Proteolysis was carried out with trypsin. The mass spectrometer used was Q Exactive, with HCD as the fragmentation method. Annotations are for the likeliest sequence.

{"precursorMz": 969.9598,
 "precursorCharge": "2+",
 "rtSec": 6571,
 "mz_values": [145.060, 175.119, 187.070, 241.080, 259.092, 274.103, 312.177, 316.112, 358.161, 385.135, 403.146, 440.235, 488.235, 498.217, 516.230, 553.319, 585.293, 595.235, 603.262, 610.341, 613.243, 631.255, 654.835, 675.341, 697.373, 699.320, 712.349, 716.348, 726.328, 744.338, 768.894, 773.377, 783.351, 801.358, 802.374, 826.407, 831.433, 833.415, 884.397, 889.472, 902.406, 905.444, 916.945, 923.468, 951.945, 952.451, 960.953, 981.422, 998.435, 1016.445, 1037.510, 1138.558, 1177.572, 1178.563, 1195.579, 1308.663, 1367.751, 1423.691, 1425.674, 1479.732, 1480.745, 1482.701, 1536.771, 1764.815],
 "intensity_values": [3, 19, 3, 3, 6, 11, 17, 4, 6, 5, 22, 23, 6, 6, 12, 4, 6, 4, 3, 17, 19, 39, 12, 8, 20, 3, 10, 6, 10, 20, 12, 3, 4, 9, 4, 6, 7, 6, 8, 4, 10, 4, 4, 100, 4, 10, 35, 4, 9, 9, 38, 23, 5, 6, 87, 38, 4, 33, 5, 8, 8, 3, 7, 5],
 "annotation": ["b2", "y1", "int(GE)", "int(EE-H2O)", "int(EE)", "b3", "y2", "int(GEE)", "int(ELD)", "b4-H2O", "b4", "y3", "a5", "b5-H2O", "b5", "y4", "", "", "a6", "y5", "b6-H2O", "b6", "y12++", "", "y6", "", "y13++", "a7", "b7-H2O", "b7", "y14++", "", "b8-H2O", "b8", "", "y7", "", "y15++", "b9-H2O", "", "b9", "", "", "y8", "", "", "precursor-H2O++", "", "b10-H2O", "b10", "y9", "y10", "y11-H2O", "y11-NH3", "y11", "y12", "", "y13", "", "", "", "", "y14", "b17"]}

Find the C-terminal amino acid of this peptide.
Arginine, written R.

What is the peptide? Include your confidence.
SGEELDLGTNPESGIQHR, probability 0.99